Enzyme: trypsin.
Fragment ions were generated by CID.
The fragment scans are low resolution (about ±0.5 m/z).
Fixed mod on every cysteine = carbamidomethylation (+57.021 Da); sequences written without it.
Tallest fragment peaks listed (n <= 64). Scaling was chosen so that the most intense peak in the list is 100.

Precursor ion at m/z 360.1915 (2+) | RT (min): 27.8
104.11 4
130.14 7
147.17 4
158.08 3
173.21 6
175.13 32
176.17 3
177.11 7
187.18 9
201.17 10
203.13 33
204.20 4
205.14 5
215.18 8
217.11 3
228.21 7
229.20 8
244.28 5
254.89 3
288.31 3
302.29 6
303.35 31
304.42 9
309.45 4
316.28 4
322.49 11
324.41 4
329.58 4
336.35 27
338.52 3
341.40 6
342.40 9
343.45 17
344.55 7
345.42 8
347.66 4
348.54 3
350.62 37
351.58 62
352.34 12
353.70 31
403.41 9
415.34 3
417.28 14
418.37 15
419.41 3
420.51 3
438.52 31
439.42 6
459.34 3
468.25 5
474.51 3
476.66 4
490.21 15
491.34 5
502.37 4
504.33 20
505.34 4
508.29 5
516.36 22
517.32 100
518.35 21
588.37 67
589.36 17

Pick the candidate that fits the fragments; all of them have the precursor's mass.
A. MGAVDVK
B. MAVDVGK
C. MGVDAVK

B
b and y ion matches: 3 for A, 9 for B and 6 for C.

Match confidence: firm
Assigned peaks:
  130.14 y1-NH3
  147.17 y1
  175.13 a2
  187.18 y2-NH3
  203.13 b2
  204.20 y2
  302.29 b3
  303.35 y3
  351.58 parent-H2O 2+
  417.28 b4
  418.37 y4
  419.41 y4 iso1
  516.36 b5
  517.32 y5
  518.35 y5 iso1
  588.37 y6
  589.36 y6 iso1